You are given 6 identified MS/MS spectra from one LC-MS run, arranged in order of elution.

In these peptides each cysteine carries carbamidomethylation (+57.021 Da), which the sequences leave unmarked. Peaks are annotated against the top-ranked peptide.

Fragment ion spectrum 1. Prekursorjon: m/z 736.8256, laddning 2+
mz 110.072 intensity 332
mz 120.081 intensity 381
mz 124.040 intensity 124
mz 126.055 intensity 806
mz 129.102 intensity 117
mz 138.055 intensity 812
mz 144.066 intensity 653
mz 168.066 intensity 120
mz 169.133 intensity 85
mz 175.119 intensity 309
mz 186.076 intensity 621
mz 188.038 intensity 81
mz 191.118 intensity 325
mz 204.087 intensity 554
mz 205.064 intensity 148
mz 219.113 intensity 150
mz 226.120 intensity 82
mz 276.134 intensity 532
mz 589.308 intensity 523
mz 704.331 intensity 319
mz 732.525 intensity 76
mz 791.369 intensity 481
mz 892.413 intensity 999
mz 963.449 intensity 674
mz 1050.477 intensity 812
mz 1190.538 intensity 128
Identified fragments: y1 +R at 175.119 | y6 at 589.308 | y7 +D at 704.331 | y8 +S at 791.369 | y9 +T at 892.413 | y10 +A at 963.449 | y11 +S at 1050.477 | b2 +FA at 219.113 | b3 +G at 276.134 | y13-CH4SO at 1190.538 | a2 at 191.118 | GM(+15.99) internal at 205.064 | imm(F) at 120.081
ID: FAGM(+15.99)SATSDSGAQAR 99%
Mass error: +0.3 ppm; Protein: C3/C5 convertase (DPMN_149684, A0A9D4J5J2); Location: 166-180; Taxon: Dreissena polymorpha

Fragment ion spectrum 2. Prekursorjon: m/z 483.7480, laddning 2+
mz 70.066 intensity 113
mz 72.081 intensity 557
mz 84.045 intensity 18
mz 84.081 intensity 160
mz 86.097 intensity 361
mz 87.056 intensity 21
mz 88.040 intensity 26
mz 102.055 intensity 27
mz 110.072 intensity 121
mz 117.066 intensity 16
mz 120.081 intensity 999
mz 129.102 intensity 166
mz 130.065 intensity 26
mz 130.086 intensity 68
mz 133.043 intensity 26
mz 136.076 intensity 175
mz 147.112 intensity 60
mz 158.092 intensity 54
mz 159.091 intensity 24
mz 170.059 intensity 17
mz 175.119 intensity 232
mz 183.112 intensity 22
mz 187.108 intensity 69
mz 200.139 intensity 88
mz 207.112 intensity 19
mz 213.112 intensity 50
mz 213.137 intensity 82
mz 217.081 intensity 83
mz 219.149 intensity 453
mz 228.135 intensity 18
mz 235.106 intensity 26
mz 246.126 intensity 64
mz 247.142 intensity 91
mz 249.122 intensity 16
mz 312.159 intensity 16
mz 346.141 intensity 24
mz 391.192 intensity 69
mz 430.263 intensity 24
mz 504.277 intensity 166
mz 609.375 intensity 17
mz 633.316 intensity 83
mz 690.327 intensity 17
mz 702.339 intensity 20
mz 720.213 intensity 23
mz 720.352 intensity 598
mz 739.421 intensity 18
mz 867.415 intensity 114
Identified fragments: y1 +R at 175.119 | y3 +SE at 391.192 | y4 +L at 504.277 | y5 +E at 633.316 | y6 +S at 720.352 | y7 +F at 867.415 | b2 +VF at 247.142 | y1-NH3 at 158.092 | y6-H2O at 702.339 | a2 at 219.149 | FS-CO internal at 207.112 | SE internal at 217.081 | FS internal at 235.106 | imm(V) at 72.081 | imm(E-H2O) at 84.045 | imm(L/I) at 86.097 | imm(E) at 102.055 | imm(F) at 120.081
ID: VFSELSER 99%
Mass error: -0.4 ppm; Protein: Peptidase M3A/M3B catalytic domain-containing protein (DPMN_137529, A0A9D4G236); Location: 559-566; Taxon: Dreissena polymorpha

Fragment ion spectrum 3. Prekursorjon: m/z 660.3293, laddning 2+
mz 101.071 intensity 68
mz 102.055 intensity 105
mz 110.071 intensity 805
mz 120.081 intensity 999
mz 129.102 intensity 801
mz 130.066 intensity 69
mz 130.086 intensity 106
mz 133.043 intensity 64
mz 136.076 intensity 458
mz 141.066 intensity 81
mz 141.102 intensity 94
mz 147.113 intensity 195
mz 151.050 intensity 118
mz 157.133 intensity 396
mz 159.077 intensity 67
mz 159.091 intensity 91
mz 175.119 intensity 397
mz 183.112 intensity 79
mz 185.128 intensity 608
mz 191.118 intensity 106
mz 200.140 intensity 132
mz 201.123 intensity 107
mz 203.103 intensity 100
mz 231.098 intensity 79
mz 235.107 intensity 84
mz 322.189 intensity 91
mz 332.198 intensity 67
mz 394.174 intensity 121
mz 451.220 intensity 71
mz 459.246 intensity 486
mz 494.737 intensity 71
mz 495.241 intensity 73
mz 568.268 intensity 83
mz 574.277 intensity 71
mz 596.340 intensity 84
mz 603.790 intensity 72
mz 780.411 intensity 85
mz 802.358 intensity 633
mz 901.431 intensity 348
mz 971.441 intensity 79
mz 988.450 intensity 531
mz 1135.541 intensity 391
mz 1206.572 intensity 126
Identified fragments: y1 +R at 175.119 | y2 +F at 322.189 | y3 +H at 459.246 | y4 +D at 574.277 | y6 +NN at 802.358 | y7 +V at 901.431 | y7^2+ at 451.220 | y8 +S at 988.450 | y8^2+ at 494.737 | y9 +F at 1135.541 | y9^2+ at 568.268 | y10 +A at 1206.572 | y10^2+ at 603.790 | b2 +IA at 185.128 | b3 +F at 332.198 | y8-NH3 at 971.441 | a2 at 157.133 | FS internal at 235.107 | imm(H) at 110.071 | imm(F) at 120.081 | y8^2+ isotope at 495.241
ID: IAFSVNNDHFR 99%
Mass error: +1.7 ppm; Protein: Cadherin (DPMN_007529, A0A9D4MXI7); Location: 550-560; Taxon: Dreissena polymorpha

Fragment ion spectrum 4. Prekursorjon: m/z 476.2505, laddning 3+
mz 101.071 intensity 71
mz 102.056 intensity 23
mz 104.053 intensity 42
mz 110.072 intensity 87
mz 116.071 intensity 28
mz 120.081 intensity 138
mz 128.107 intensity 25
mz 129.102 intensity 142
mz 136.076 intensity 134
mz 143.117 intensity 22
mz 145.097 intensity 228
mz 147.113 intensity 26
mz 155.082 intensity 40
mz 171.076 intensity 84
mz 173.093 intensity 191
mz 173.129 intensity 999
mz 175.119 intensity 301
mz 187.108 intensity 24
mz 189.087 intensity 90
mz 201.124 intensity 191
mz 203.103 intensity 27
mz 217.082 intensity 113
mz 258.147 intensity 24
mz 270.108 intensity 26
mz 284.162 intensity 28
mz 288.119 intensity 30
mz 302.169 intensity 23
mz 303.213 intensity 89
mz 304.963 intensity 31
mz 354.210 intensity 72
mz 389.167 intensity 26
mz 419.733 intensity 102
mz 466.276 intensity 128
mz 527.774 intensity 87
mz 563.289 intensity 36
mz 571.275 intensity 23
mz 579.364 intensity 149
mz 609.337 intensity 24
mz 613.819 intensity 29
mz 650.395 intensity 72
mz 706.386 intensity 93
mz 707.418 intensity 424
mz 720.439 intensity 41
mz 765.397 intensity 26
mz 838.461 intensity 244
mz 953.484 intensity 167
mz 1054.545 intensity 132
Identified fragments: y1 +R at 175.119 | y2 +K at 303.213 | y3 +Y at 466.276 | y4 +L at 579.364 | y5 +A at 650.395 | y6 +G at 707.418 | y6^2+ at 354.210 | y7 +M at 838.461 | y7^2+ at 419.733 | y8 +D at 953.484 | y9 +T at 1054.545 | y9^2+ at 527.774 | y10^2+ +A at 563.289 | y11^2+ +T at 613.819 | b2 +SL at 201.124 | b3 +T at 302.169 | b3-H2O at 284.162 | b6-H2O at 571.275 | a2 at 173.129 | TA-CO internal at 145.097 | TA-H2O internal at 155.082 | TA internal at 173.093 | TD-CO internal at 189.087 | TD internal at 217.082 | ATD-H2O internal at 270.108 | ATD internal at 288.119 | TATD internal at 389.167 | imm(M) at 104.053 | imm(Y) at 136.076
ID: SLTATDMGALYKR 99%
Mass error: +0.7 ppm; Protein: Vitellogenin domain-containing protein (DPMN_085284, A0A9D3YGL5); Location: 342-354; Taxon: Dreissena polymorpha

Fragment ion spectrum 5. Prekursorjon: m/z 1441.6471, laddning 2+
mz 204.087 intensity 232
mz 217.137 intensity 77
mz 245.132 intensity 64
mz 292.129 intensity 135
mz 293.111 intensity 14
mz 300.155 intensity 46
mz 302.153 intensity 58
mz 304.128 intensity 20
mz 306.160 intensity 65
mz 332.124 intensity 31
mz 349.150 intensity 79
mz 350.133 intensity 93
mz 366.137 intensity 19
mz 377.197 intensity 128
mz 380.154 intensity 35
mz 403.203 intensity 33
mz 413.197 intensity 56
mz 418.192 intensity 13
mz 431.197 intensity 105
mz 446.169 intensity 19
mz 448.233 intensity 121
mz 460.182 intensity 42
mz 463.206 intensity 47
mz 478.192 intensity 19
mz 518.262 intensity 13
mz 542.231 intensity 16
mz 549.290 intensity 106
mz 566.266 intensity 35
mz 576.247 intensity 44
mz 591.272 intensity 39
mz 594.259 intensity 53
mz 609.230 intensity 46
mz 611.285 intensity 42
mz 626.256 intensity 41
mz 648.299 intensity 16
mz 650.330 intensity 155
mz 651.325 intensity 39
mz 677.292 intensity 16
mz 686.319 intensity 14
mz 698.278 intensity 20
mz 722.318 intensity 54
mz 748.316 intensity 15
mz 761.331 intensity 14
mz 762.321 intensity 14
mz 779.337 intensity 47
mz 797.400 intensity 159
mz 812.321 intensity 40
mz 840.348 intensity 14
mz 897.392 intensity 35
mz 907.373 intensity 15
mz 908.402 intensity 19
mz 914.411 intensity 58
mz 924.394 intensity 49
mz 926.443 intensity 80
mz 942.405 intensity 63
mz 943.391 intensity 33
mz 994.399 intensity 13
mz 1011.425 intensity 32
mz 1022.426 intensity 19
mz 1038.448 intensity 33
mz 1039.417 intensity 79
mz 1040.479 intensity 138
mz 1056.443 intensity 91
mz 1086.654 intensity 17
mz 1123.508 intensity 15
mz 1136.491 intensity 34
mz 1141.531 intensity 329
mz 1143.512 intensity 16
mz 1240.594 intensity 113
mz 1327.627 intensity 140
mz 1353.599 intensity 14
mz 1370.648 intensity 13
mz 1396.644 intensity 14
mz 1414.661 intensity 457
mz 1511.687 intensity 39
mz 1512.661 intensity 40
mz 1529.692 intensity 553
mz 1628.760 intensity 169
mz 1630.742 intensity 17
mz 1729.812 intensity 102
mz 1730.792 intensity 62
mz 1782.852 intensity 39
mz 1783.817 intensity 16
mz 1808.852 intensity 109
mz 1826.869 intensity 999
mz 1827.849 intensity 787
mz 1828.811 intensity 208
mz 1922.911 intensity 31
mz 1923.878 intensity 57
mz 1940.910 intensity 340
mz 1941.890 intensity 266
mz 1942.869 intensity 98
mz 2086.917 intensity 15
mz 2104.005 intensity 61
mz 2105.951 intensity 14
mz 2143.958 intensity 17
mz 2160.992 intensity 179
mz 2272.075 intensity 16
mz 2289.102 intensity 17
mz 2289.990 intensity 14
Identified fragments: y2 +MR at 306.160 | y3 +A at 377.197 | y4 +A at 448.233 | y5 +T at 549.290 | y6 +T at 650.330 | y7 +F at 797.400 | y8 +E at 926.443 | y9 +N at 1040.479 | y10 +T at 1141.531 | y11 +V at 1240.594 | y12 +S at 1327.627 | y13 +S at 1414.661 | y14 +D at 1529.692 | y15 +V at 1628.760 | y16 +T at 1729.812 | y17 +P at 1826.869 | y18 +N at 1940.910 | y20 +GY at 2160.992 | b2 +ML at 245.132 | b3 +G at 302.153 | b4 +E at 431.197 | b5 +Y at 594.259 | b6 +Q at 722.318 | b7 +G at 779.337 | b8 +Y at 942.405 | b9 +N at 1056.443 | b12 +PTV at 1353.599 | y10-H2O at 1123.508 | y13-H2O at 1396.644 | y14-H2O at 1511.687 | y14-NH3 at 1512.661 | y17-H2O at 1808.852 | y18-H2O at 1922.911 | y18-NH3 at 1923.878 | y19-NH3 at 2086.917 | y20-NH3 at 2143.958 | b5-H2O at 576.247 | b7-H2O at 761.331 | b7-NH3 at 762.321 | b8-H2O at 924.394 | b9-H2O at 1038.448 | b9-NH3 at 1039.417 | a2 at 217.137 | a4 at 403.203 | a5 at 566.266 | a8 at 914.411 | YQ internal at 292.129 | EY internal at 293.111 | LGE internal at 300.155 | GEY-H2O internal at 332.124 | YQG internal at 349.150 | GEY internal at 350.133 | GEYQ internal at 478.192
ID: MLGEYQGYNPTVDSSVTNEFTTAAMR 99%
Mass error: -3.5 ppm

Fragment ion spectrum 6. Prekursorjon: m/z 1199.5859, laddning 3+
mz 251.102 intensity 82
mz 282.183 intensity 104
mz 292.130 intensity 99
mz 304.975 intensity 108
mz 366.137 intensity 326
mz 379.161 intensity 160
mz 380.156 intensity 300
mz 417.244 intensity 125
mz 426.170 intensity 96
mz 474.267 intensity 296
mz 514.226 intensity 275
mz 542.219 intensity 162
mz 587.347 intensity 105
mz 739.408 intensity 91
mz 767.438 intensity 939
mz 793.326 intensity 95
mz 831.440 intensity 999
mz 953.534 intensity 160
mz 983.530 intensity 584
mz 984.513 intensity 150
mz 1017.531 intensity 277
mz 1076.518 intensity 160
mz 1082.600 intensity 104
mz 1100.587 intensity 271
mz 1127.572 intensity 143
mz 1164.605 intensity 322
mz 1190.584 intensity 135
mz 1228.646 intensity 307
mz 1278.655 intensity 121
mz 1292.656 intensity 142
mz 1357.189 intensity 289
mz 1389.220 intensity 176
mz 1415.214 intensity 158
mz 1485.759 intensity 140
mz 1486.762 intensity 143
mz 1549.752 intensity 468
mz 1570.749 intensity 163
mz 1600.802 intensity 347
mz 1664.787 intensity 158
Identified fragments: y3 +IER at 417.244 | y5 +AV at 587.347 | y7 +PM(+15.99) at 831.440 | y9 +SV at 1017.531 | y10 +F at 1164.605 | y11 +Q at 1292.656 | y14 +GEA at 1549.752 | y15 +D at 1664.787 | y25^2+ at 1389.220 | b2 +YS at 251.102 | b5 +SGF at 542.219 | y7-CH4SO at 767.438 | y9-CH4SO at 953.534 | y14-CH4SO at 1485.759 | y21-NH3^2+ at 1190.584 | a5 at 514.226 | SGF internal at 292.130 | SSGF internal at 379.161 | y14-CH4SO isotope at 1486.762
ID: YSSGFYDPIAVQSEFKIDGEAQFSVPM(+15.99)AVIER 90%
Mass error: +4.9 ppm; Protein: Uncharacterized protein (DPMN_108715, A0A9D4K9F4); Location: 311-342; Taxon: Dreissena polymorpha

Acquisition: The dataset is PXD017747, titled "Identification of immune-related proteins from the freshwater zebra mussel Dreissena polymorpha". The sample originates from Dreissena polymorpha. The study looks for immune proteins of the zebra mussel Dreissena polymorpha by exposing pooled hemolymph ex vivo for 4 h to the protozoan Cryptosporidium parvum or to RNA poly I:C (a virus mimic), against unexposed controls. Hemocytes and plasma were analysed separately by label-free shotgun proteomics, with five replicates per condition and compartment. Digested with trypsin. Note that the instrument was Q Exactive HF.